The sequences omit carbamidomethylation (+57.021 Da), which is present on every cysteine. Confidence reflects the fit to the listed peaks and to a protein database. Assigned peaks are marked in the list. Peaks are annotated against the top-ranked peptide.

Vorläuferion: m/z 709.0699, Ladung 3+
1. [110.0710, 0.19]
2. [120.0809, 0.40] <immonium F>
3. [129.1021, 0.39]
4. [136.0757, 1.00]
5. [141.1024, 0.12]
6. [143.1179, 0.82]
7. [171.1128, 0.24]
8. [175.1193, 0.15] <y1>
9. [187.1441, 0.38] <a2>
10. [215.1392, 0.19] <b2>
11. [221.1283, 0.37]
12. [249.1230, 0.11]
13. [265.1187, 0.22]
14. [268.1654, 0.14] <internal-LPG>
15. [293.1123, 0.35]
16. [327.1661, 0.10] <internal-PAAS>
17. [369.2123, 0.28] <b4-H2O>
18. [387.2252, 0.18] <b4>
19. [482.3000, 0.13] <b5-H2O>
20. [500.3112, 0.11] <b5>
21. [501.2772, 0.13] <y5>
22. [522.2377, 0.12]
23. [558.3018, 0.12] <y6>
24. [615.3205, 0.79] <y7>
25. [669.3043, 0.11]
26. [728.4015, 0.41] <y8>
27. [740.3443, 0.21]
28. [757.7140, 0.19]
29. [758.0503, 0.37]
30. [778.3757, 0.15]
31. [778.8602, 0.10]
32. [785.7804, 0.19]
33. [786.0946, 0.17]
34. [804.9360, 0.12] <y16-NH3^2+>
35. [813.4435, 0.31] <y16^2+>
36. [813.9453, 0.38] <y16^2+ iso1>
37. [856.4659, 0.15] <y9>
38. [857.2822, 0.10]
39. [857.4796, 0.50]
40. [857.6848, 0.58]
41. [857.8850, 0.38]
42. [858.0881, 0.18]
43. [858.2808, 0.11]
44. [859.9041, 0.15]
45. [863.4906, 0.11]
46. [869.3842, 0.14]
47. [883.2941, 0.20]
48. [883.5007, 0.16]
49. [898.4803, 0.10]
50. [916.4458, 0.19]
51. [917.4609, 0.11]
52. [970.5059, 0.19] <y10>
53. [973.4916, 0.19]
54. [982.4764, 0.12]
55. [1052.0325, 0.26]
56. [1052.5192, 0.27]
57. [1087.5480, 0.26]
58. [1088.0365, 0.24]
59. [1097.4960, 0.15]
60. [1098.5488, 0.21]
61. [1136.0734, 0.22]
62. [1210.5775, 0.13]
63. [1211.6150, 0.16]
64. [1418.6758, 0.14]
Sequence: TLTALPGLFLQNQLGGPAASR
Confidence: highly likely, 90%
Alternative assignments: n/a
Molecular formula: C95H157N27O28
Bond coverage: 10 of 20
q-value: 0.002
Species: Mus musculus
Neutral mass: 2124.188 Da
Order taken from the database: T1-L2, T3-A4, P6-Q11, P17-S20
Likely co-fragmented peptide: GIYETPAGTILYHAHLDIEAFTMDR [z=4] - 171.1128 b2; 522.2377 y4; 669.3043 y5; 740.3443 y6; 869.3842 y7; 1097.4960 y9; 1210.5775 y10; 1418.6758 y12

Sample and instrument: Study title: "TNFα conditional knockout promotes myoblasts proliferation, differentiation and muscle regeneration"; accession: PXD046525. The sample derives from Mus musculus. Conditions of this sample: material: primary myoblasts; genotype: floxed control (Tnf flox); time: 2 days differentiation; extract: cytoplasmic protein fraction. The peptides come from proteins digested with trypsin. Mass spectrometer Orbitrap Exploris 480, fragmentation HCD.